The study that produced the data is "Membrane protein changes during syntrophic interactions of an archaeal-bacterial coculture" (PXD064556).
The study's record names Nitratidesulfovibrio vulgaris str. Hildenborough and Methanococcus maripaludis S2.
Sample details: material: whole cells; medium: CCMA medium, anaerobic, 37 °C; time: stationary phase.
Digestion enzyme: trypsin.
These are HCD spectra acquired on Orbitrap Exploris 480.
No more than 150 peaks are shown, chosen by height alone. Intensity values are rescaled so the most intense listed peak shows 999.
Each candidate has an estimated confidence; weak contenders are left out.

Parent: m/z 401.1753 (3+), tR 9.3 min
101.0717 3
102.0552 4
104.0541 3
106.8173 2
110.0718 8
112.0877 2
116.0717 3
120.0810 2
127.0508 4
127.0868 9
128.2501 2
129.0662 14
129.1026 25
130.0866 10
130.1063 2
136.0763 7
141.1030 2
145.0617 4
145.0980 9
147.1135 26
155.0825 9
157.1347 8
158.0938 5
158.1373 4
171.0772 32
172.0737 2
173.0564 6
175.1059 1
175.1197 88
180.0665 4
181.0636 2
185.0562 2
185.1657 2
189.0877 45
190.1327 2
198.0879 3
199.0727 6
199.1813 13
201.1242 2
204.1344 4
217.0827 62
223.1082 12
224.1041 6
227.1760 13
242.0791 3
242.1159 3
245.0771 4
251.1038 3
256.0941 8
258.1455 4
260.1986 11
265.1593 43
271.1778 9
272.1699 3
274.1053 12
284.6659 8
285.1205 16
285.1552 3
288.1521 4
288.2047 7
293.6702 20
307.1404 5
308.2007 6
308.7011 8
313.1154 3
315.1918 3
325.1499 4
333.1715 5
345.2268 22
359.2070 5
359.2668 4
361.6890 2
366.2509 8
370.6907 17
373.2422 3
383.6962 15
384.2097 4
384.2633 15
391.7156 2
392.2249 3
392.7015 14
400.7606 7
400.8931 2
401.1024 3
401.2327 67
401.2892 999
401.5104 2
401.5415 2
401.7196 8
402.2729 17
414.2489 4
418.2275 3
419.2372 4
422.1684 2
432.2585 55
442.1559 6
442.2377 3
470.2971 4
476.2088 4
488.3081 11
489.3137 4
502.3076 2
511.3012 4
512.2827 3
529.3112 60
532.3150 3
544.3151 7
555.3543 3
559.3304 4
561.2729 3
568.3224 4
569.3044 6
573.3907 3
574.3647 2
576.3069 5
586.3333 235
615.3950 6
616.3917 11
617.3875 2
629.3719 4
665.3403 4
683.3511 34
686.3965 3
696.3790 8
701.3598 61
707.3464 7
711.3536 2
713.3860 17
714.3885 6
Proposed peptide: SYDEMEKDGK [0.90]
Chemical formula: C49H76N12O21S
Intensity explained: 4%
Bonds covered: 5 of 9
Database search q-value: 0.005
From protein: Large ribosomal subunit protein uL2 (rpl2, Q6LX08)
Measured neutral mass: 1200.504 Da
Order not shown by the fragments: S1-Y2, D3-E4, E6-D8
Matched peaks: 147.1135 is y1, 204.1344 is y2, 576.3069 is y5, 707.3464 is y6, 476.2088 is y8++, 251.1038 is b2, 129.1026 is y1-H2O, 130.0866 is y1-NH3, 223.1082 is a2, 102.0552 is E immonium, 104.0541 is M immonium, 136.0763 is Y immonium, 130.1063 is y1-H2O isotope
Likely also present: TDGPSGIR [z=2] - 175.1197 is y1, 217.0827 is b2, 274.1053 is b3, 288.2047 is y2, 345.2268 is y3, 432.2585 is y4, 529.3112 is y5, 586.3333 is y6, 701.3598 is y7